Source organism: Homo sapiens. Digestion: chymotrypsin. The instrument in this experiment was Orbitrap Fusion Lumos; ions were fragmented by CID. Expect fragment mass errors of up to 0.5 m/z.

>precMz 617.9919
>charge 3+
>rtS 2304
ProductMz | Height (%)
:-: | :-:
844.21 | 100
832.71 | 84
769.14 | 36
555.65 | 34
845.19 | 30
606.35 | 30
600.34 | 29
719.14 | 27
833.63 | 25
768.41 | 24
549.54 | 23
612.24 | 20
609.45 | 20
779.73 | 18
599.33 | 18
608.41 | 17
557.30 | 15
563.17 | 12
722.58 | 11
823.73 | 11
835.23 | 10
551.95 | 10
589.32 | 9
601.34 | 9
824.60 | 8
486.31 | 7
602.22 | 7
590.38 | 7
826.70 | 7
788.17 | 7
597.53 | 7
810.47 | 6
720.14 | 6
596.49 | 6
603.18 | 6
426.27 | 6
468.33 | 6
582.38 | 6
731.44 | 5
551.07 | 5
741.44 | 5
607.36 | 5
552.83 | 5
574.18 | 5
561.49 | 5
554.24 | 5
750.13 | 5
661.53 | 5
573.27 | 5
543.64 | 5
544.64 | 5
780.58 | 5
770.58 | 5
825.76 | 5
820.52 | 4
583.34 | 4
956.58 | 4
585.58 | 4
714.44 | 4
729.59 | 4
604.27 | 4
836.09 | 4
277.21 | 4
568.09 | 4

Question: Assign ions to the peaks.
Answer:
277.21 → y2-H2O
555.65 → y15 3+
561.49 → y10 2+
563.17 → b16 3+
589.32 → y16 3+
612.24 → parent-H2O 3+
661.53 → y12 2+
719.14 → y13 2+
722.58 → y6 or b14 2+
731.44 → b7
768.41 → y14 2+
779.73 → b15 2+
832.71 → y15 2+
835.23 → b16-H2O 2+
844.21 → b16 2+

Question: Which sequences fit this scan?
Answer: STQVDTVATKVKDALEF 99%

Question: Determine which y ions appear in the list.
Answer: y10, y12, y13, y14, y15 and y16.

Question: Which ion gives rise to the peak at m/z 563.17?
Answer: The peak at m/z 563.17 is the ion b16 3+, which here means the first 16 residues (STQVDTVATKVKDALE), charge 3+.

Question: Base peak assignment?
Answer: The peak at m/z 844.21 belongs to b16 2+, i.e. the first 16 residues (STQVDTVATKVKDALE), charge 2+.